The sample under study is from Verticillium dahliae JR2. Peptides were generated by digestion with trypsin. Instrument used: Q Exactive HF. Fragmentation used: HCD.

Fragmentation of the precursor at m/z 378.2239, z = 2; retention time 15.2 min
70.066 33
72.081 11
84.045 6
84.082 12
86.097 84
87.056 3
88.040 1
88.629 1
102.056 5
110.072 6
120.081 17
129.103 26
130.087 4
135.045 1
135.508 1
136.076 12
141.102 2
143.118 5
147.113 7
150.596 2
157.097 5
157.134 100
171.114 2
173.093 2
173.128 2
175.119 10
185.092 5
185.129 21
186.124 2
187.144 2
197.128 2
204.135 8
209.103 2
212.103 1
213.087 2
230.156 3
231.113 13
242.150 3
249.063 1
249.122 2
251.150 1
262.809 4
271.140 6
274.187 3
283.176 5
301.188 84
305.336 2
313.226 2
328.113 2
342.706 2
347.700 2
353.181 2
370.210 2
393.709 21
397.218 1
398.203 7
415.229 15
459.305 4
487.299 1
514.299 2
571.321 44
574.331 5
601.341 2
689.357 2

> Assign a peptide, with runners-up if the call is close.
ALGVNPGK
ID confidence: very high

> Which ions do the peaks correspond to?
imm P = 70.066, imm V = 72.081, imm K-NH3 = 84.082, imm L/I = 86.097, imm N = 87.056, y1-H2O = 129.103, y1-NH3 = 130.087, int LG-CO = 143.118, y1 = 147.113, int GV = 157.097, a2 = 157.134, int LG = 171.114, b2 = 185.129, y2-H2O = 186.124, y2 = 204.135, int NP = 212.103, b3 = 242.150, int GVN = 271.140, y3-H2O = 283.176, y3 = 301.188, y7²⁺ = 342.706, y4-H2O = 397.218, y4-NH3 = 398.203, y4 = 415.229, y5 = 514.299, y6 = 571.321

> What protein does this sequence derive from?
Fatty acid synthase subunit beta (VDGE_00631, A0A444S966), residues 319 to 326; the same sequence is also encoded elsewhere (other genes: 1).

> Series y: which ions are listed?
y1, y2, y3, y4, y5, y6 and y7.

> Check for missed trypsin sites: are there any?
Missed sites: 0.

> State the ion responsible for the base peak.
Assignment for m/z 157.134: a2, i.e. the first 2 residues (AL), charge 1+, minus CO.